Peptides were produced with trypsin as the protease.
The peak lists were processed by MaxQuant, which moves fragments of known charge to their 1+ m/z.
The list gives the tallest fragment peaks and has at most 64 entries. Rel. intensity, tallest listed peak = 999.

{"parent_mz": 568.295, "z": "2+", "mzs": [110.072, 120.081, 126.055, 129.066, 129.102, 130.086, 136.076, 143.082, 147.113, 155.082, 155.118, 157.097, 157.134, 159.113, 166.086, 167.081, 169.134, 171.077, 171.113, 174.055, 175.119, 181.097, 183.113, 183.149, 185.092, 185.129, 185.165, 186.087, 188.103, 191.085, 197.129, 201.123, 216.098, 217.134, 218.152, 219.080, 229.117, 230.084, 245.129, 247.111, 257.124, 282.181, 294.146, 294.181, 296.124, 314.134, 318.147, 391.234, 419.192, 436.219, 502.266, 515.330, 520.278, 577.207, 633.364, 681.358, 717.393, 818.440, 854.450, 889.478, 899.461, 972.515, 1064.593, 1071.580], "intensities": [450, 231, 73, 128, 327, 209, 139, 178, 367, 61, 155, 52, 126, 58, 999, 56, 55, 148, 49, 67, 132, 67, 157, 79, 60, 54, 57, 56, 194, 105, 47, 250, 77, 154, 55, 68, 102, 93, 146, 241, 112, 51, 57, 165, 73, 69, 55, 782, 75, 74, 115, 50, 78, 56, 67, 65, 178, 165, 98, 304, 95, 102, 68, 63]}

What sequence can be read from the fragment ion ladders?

The neutral mass of the precursor (m/z 568.295, 2+) is 1134.575 Da.

y-ion series, C-terminus onward, starting at 19.018 (water plus a proton):
y1 147.113: +128.095 = K
y2 294.181: +147.068 = F
y3 391.234: +97.053 = P
y4 520.278: +129.044 = E
y5 633.364: +113.086 = L/I
y7 818.440: +185.076 = a gap that fits A + N, or G + Q (order open)
y8 889.478: +71.038 = A
Subtracting the last y ion from MH+: 246.10 = a gap that fits M(+15.99) + V (order open)

For the b series, read from the N-terminus and start from a proton (1.007):
b2 247.111: +246.104 = a gap that fits M(+15.99) + V (order open)
b3 318.147: +71.036 = A

That gives <gap 246.104>A<gap 185.076>LEPFK; these steps do not settle the rest. Leu and Ile weigh the same, so both are written L.

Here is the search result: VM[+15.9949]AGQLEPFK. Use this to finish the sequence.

VM[+15.9949] weighs 246.104, for the gap of 246.104.
GQ weighs 185.080, for the gap of 185.076.
Peptide mass: 1134.574 Da (calculated).

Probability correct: 0.99
Peak identities: 147.11 y1 | 294.18 y2 | 391.23 y3 | 520.28 y4 | 633.36 y5 | 818.44 y7 | 889.48 y8 | 247.11 b2 | 318.15 b3 | 129.10 y1-H2O | 130.09 y1-NH3 | 502.27 y4-H2O | 972.52 y9-CH4SO | 183.11 b2-CH4SO | 681.36 b7-CH4SO | 257.12 int(AGQ) | 120.08 F immonium